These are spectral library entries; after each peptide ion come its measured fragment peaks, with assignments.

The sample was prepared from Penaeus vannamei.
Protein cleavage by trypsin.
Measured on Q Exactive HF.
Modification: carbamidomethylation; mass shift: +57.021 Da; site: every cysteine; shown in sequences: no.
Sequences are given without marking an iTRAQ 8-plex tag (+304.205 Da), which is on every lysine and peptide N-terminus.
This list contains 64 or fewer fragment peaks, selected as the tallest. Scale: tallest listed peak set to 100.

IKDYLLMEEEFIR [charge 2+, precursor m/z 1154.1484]
- 110.071 | 7
- 143.101 | 40
- 143.110 | 17
- 145.100 | 69
- 145.110 | 14
- 158.092 | 7 y1-17
- 161.110 | 8
- 163.111 | 24
- 175.119 | 74 y1
- 201.182 | 89
- 219.192 | 56
- 253.078 | 9
- 271.176 | 8 y2-17
- 288.203 | 10 y2
- 304.229 | 9
- 305.210 | 46 cleaved tag
- 390.299 | 19 a1
- 417.303 | 7
- 418.295 | 84 b1
- 435.270 | 33 y3
- 564.313 | 42 y4
- 621.388 | 13
- 632.408 | 8
- 677.928 | 14 b6^2
- 693.355 | 40 y5
- 743.452 | 7 b7^2
- 747.437 | 20
- 807.972 | 11 b8^2
- 822.405 | 17 y6
- 850.591 | 23 b2
- 872.492 | 13 b9^2
- 937.014 | 21 b10^2
- 945.499 | 21 y12^2
- 950.491 | 14
- 953.439 | 24 y7
- 965.621 | 48 b3
- 993.540 | 10
- 1010.549 | 10 b11^2
- 1023.588 | 8
- 1044.556 | 9
- 1045.053 | 100
- 1066.524 | 22 y8
- 1128.680 | 10 b4
- 1136.668 | 8
- 1145.141 | 9 p-18^2
- 1146.121 | 8
- 1179.615 | 16 y9
- 1180.601 | 7
- 1241.760 | 13 b5
- 1342.672 | 75 y10
- 1354.860 | 7 b6
- 1457.696 | 35 y11
- 1671.801 | 13
- 1699.803 | 9
- 1784.881 | 13
- 1872.999 | 6
- 1890.005 | 27 y12
- 1890.982 | 20
- 1891.962 | 8
- 2003.082 | 72 b11-17
- 2089.101 | 14
- 2147.146 | 8
- 2164.188 | 6
- 2165.198 | 16
Match confidence: 99%